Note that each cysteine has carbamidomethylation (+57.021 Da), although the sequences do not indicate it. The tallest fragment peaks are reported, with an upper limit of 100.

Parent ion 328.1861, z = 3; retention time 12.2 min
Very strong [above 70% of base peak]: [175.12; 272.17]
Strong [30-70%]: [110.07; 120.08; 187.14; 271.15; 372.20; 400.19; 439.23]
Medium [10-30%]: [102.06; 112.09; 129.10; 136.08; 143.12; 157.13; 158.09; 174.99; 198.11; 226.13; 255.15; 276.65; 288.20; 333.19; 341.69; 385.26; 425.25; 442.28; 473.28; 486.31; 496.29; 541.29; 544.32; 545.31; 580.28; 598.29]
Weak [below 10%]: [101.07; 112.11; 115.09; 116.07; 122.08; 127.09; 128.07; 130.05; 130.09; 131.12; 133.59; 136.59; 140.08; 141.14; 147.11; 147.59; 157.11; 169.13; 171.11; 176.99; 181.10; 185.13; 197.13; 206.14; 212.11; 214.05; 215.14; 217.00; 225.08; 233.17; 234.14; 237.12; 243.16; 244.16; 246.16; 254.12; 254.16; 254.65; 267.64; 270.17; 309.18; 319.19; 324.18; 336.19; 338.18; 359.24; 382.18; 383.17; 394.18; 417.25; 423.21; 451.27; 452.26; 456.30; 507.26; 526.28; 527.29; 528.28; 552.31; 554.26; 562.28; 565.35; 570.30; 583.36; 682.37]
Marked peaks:
* 102.06 = imm. E
* 112.09 = imm. R-NH3
* 136.59 = y2++
* 157.11 = y1-H2O
* 158.09 = y1-NH3
* 175.12 = y1
* 243.16 = a2
* 254.12 = b2-NH3
* 254.16 = y2-H2O
* 255.15 = y2-NH3
* 271.15 = b2
* 272.17 = y2
* 372.20 = a3
* 382.18 = b3-H2O
* 383.17 = b3-NH3
* 385.26 = y3
* 400.19 = b3
* 486.31 = y4
* 565.35 = y5-H2O
* 570.30 = a5
* 580.28 = b5-H2O
* 583.36 = y5
* 598.29 = b5
Best match: RNEPTLPR (very strong)
Monoisotopic mass: 981.5356 Da
Error: +0.9 ppm
Cleavages seen: 6 of 7
Observed mass: 981.536 Da
Residues whose order the peaks leave open: R1-N2

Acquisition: Species in the dataset: Homo sapiens and Mus musculus. The sample: strain: SH-SY5Y; material: SH-SY5Y cells differentiated into neurons; genotype: wild type; treatment: anti-sacsin immunoprecipitation; extract: sacsin immunoprecipitation eluate; method: Q Exactive HF. Digestion protease: trypsin. Ion dissociation was performed by HCD.